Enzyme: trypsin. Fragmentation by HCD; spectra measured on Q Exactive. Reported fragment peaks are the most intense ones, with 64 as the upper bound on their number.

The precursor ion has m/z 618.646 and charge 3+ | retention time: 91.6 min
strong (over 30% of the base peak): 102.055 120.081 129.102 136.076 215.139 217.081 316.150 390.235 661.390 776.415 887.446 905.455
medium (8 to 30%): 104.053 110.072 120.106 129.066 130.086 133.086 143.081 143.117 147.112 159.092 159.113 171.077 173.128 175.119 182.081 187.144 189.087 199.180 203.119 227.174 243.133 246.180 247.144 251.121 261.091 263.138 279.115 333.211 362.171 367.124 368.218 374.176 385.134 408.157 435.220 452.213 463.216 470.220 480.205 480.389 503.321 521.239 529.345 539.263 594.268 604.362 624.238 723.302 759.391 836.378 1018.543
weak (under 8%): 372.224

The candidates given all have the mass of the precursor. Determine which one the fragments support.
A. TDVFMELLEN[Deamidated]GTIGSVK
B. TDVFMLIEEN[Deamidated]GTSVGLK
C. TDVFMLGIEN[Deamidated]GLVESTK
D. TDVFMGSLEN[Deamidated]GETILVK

Best fit: A
The counts of b and y ions that match are 16 for A, 11 for B, 5 for C and 6 for D.

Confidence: almost certain, 99%
Assigned peaks: y_1 = 147.11, y_2 = 246.18, y_3 = 333.21, y_4 = 390.24, y_5 = 503.32, y_6 = 604.36, y_7 = 661.39, y_8 = 776.42, y_9 = 905.46, y_10 = 1018.54, b_2 = 217.08, b_3 = 316.15, b_4 = 463.22, b_5 = 594.27, b_6 = 723.30, b_7 = 836.38, y_1-H2O = 129.10, y_1-NH3 = 130.09, y_4-H2O = 372.22, y_8-NH3 = 759.39, y_9-H2O = 887.45, a_2 = 189.09, a_4 = 435.22, internal TI-CO = 187.14, internal LL-CO = 199.18, internal TI = 215.14, internal LL = 227.17, internal EL = 243.13, internal VF = 247.14, internal FM-CO = 251.12, internal ME = 261.09, internal FM = 279.12, internal DVF = 362.17, internal MEL = 374.18, internal FME = 408.16, internal FMEL = 521.24, Imm-E = 102.06, Imm-M = 104.05, Imm-F = 120.08